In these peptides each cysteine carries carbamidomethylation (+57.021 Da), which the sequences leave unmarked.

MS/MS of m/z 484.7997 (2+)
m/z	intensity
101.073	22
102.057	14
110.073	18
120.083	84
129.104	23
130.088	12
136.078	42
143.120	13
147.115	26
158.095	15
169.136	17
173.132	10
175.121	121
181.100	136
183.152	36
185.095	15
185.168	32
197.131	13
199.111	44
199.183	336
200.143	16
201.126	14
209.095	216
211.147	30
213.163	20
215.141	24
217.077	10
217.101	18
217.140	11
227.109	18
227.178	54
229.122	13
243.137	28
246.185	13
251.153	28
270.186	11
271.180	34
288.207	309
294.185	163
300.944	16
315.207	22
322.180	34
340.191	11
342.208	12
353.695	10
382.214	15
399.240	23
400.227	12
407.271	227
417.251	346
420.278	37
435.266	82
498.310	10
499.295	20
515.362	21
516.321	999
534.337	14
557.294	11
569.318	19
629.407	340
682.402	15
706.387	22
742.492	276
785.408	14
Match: EPLIVELR (0.99)
Modifications: none
Elemental formula: C44H77N11O13
Calculated mass: 967.5702 Da
Matched intensity: 77%
Backbone bonds with an ion: 7 of 7
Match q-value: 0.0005
Measured neutral mass: 967.585 Da
Fragment matches: a1 102.057; y1-17 158.095; y1 175.121; int(PL-28) 183.152; int(IV-28) 185.168; a2 199.111; int(LI-28) 199.183; int(VE-28) 201.126; b2-18 209.095; int(PL) 211.147; int(IV) 213.163; int(EL-28) 215.141; int(LI) 227.178; int(VE) 229.122; int(EL) 243.137; y2-17 271.180; y2 288.207; y5^2+ 315.207; b3-18 322.180; b3 340.191; int(IVE) 342.208; y3-18 399.240; y3-17 400.227; y3 417.251; y7^2+ 420.278; b4-18 435.266; y4-18 498.310; y4-17 499.295; y4 516.321; b5-18 534.337; y5 629.407; y6 742.492

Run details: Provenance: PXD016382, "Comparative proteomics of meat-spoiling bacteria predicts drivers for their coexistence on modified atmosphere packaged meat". Sample details: material: bacterial cells; medium: meat simulation medium; time: exponential growth phase. Digestion enzyme: trypsin. The fragmentation method was HCD, and the measurements were made on Q Exactive HF-X.